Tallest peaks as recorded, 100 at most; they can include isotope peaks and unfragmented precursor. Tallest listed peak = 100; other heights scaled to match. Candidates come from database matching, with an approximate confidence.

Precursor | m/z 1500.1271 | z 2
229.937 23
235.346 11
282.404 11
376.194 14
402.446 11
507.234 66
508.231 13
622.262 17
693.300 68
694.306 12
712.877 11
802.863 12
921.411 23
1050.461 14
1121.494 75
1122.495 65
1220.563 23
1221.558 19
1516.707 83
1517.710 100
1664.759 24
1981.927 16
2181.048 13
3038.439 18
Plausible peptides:
  GDTEAQSGTGDDSDFPQAVAEEVADMSGGR | strong
Molecular formula: C119H183N35O54S
Monoisotopic mass: 2998.2370 Da
Error: +0.9 ppm
Backbone bonds with an ion: 9 of 29
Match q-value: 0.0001
From protein: Rhoptry protein ROP5 (TGGT1_308090, A0A125YX85)
Residues the ladder does not order: G1-F15, P16-A18, E22-V23, S27-R30
Matched peaks:
- y4, 376.19
- y5, 507.23
- y6, 622.26
- y7, 693.30
- y9, 921.41
- y10, 1050.46
- y11, 1121.49
- y12, 1220.56
- y15, 1516.71
- y7 13C, 694.31
- y11 13C, 1122.50
- y12 13C, 1221.56
- y15 13C, 1517.71

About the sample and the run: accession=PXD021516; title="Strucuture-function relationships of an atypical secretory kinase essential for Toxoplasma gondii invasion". The sample was sourced from Toxoplasma gondii GT1. Toxoplasma gondii tachyzoites with the rhoptry kinase RON13 knocked down were compared with parental parasites. RON4 was immunoprecipitated and analysed by mass spectrometry to study the RON complex. The study aims to show how RON13 affects phosphorylation and invasion. Protein cleavage by trypsin. Mass spectrometer used: Q Exactive Plus.